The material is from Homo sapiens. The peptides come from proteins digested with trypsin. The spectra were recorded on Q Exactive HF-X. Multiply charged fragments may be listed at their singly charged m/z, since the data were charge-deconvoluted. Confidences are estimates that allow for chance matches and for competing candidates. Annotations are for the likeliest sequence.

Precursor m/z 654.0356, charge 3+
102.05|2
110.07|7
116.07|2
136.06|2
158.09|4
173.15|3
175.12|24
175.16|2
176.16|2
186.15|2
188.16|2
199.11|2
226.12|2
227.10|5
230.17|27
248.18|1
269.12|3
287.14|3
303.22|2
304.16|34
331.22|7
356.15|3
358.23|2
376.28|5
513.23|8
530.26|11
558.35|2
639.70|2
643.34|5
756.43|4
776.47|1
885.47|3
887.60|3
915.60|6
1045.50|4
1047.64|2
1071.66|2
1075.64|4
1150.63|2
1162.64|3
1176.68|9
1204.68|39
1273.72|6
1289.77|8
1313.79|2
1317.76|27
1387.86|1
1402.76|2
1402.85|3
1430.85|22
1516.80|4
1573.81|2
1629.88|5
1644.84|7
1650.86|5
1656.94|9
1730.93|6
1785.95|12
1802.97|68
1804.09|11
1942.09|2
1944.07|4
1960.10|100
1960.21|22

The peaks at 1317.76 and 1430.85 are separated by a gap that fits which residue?
Spacing 113.09 -> leucine or isoleucine (L/I), residue mass 113.08.

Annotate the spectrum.
175.12	y1 +R
304.16	y2 +E
530.26	y4 +PE
643.34	y5 +L
756.43	y6 +I
885.47	y7 +E
1045.50	y8 +C(+57.02)
1402.76	y9 +K(+229.16)
1516.80	y10 +N
1629.88	y11 +L
331.22	b1 +(+229.16)-T
558.35	b3 +LN
915.60	b4 +K(+229.16)
1075.64	b5 +C(+57.02)
1204.68	b6 +E
1317.76	b7 +I
1430.85	b8 +L
1656.94	b10 +PE
158.09	y1-NH3
287.14	y2-NH3
513.23	y4-NH3
303.22	a1
887.60	a4
1047.64	a5
1176.68	a6
1289.77	a7
1402.85	a8
1960.10	precursor
199.11	int. PE-CO
227.10	int. PE
356.15	int. PEE
102.05	imm E
230.17	tag ion

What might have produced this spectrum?
(+229.16)-TLNK(+229.16)C(+57.02)EILPEER
Certainty: 0.99